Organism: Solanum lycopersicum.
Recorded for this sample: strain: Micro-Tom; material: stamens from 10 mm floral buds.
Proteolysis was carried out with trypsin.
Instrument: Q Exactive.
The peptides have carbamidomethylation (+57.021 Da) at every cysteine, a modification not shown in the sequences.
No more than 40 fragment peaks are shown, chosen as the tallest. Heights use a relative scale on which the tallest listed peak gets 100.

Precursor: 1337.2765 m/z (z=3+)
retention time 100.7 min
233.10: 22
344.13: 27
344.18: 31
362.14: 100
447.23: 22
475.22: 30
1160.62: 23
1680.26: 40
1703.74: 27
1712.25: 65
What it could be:
#1 MTELLGTEQQEFFTSYDEVHDSFDAM(ox)GLQENLLR [60%]
#2 something else [40%]
Neutral mass: 4008.808 Da
What each peak is:
233.10	b2
344.13	b3-18
344.18	int TEL
362.14	b3
475.22	b4
1160.62	y10